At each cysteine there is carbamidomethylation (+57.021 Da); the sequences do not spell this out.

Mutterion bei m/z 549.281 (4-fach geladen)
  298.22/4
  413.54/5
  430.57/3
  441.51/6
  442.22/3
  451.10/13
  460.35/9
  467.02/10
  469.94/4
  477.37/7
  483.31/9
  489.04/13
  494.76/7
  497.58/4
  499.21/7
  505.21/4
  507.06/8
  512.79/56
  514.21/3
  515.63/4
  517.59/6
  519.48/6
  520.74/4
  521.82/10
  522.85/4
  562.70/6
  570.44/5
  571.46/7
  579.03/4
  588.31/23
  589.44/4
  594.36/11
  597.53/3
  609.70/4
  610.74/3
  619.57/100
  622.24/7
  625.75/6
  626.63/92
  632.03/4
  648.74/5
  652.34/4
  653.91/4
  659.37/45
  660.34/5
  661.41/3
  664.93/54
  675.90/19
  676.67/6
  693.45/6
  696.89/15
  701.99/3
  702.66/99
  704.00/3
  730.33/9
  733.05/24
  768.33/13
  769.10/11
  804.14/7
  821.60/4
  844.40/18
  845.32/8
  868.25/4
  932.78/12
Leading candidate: DKHHQTYVNNLNAAQEKLA, confident
Mods: none
Peaks accounted for: 442.22 is y4-H2O+, 451.10 is b11+++, 460.35 is y4+, 489.04 is b12+++, 512.79 is b13+++, 588.31 is y5+, 589.44 is y5+ M+1, 619.57 is b10++, 659.37 is y6+, 660.34 is y6+ M+1, 664.93 is b17+++, 675.90 is b11++, 702.66 is b18+++, 730.33 is y7+ or b6-NH3+, 733.05 is b12++, 768.33 is b13++, 844.40 is y8+, 845.32 is y8+ M+1, 932.78 is b16++

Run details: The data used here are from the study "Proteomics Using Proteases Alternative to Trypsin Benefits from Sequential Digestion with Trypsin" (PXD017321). The material is from Schizosaccharomyces pombe OY26. Sample conditions: strain: oy26; material: whole cell lysate; extract: in-gel digest with AspN. The protease here was Asp-N. The fragmentation method was CID, and the measurements were made on LTQ Orbitrap Elite. MS2 resolution: low (0.5 m/z tolerance).